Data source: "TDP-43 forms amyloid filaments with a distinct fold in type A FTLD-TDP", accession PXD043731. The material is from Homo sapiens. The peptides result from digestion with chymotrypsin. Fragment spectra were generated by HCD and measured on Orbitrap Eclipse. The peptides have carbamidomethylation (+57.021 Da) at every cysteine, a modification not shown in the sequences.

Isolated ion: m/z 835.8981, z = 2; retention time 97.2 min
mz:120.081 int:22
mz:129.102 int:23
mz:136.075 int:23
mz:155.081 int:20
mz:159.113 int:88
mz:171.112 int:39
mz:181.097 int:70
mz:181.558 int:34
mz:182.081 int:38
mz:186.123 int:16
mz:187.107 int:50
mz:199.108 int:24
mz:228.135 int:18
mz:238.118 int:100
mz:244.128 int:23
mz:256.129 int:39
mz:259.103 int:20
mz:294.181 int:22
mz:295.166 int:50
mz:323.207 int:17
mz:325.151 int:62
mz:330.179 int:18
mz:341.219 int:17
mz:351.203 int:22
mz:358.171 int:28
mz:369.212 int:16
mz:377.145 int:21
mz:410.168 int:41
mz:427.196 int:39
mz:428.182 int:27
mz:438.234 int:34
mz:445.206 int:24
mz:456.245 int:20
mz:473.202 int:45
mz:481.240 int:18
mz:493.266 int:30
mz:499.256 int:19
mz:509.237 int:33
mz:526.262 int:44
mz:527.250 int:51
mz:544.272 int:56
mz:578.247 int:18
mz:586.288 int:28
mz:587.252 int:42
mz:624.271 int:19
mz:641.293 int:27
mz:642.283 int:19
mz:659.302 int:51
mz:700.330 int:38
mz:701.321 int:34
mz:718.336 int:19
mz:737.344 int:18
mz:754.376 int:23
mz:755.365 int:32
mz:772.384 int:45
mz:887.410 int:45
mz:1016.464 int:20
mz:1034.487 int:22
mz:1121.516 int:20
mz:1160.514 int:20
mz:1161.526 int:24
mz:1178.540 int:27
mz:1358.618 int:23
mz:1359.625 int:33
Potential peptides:
1) SVGSNVDIDFSGPTIY | high, 99%
Mass error: -1.1 ppm
Explained intensity: 66%
Bonds covered: 12 of 15
From protein: Non-selective voltage-gated ion channel VDAC3 (VDAC3, Q9Y277)
Residues: 124-139
Order not shown by the fragments: S1-V2, S4-N5, P13-T14
Fragment annotation:
mz:120.081 int:22 imm. F
mz:129.102 int:23 ?
mz:136.075 int:23 imm. Y
mz:155.081 int:20 int. GP
mz:159.113 int:88 a2
mz:171.112 int:39 int. PT-CO
mz:181.097 int:70 int. PT-H2O
mz:181.558 int:34 ?
mz:182.081 int:38 y1
mz:186.123 int:16 ?
mz:187.107 int:50 b2
mz:199.108 int:24 int. PT
mz:228.135 int:18 ?
mz:238.118 int:100 int. GPT-H2O
mz:244.128 int:23 b3
mz:256.129 int:39 int. GPT
mz:259.103 int:20 int. GSN
mz:294.181 int:22 ?
mz:295.166 int:50 y2
mz:323.207 int:17 ?
mz:325.151 int:62 ?
mz:330.179 int:18 ?
mz:341.219 int:17 ?
mz:351.203 int:22 ?
mz:358.171 int:28 int. VGSN
mz:369.212 int:16 int. GPTI
mz:377.145 int:21 ?
mz:410.168 int:41 ?
mz:427.196 int:39 b5-H2O
mz:428.182 int:27 b5-NH3
mz:438.234 int:34 ?
mz:445.206 int:24 b5
mz:456.245 int:20 ?
mz:473.202 int:45 ?
mz:481.240 int:18 ?
mz:493.266 int:30 y4
mz:499.256 int:19 ?
mz:509.237 int:33 ?
mz:526.262 int:44 b6-H2O
mz:527.250 int:51 b6-NH3
mz:544.272 int:56 b6
mz:578.247 int:18 ?
mz:586.288 int:28 ?
mz:587.252 int:42 ?
mz:624.271 int:19 ?
mz:641.293 int:27 b7-H2O
mz:642.283 int:19 b7-NH3
mz:659.302 int:51 b7
mz:700.330 int:38 ?
mz:701.321 int:34 ?
mz:718.336 int:19 ?
mz:737.344 int:18 ?
mz:754.376 int:23 b8-H2O
mz:755.365 int:32 b8-NH3
mz:772.384 int:45 b8
mz:887.410 int:45 b9
mz:1016.464 int:20 b10-H2O
mz:1034.487 int:22 b10
mz:1121.516 int:20 b11
mz:1160.514 int:20 b12-H2O
mz:1161.526 int:24 b12-NH3
mz:1178.540 int:27 b12
mz:1358.618 int:23 b14-H2O
mz:1359.625 int:33 b14-NH3